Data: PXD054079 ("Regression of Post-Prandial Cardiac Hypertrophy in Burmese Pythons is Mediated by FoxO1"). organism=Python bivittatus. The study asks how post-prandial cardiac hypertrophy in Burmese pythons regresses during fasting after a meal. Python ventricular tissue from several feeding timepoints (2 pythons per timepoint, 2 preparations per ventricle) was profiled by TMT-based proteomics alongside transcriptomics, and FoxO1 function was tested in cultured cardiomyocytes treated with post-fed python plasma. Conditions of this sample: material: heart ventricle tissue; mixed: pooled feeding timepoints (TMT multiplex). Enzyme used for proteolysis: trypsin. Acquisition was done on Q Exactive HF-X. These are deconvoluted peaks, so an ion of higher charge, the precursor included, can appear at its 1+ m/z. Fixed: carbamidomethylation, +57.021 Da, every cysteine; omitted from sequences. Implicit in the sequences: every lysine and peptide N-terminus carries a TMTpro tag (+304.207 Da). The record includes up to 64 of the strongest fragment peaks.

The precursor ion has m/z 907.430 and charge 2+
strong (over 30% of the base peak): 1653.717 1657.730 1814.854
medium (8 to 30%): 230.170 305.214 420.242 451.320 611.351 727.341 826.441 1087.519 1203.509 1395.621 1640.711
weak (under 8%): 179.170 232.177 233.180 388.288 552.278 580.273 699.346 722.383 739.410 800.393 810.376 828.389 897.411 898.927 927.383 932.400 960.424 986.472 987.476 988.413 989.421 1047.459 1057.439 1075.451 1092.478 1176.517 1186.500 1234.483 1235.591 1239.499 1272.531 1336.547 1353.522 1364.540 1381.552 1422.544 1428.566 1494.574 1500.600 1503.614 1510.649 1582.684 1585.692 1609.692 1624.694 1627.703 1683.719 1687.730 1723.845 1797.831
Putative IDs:
* DCFTCSQCK	0.99
Molecular formula: C62[13C]14H122N16[15N]4O24S3
Monoisotopic mass: 1812.8454 Da
Intensity explained: 30%
Cleavages seen: 8 of 8
Taxon: Python bivittatus
Ions assigned:
305.214 intact tag
420.242 b1
451.320 y1
552.278 a2
580.273 b2
611.351 y2
699.346 a3
722.383 y3-NH3
727.341 b3
739.410 y3
800.393 a4
810.376 b4-H2O
826.441 y4
828.389 b4
960.424 a5
986.472 y5
988.413 b5
1047.459 a6
1057.439 b6-H2O
1075.451 b6
1087.519 y6
1203.509 b7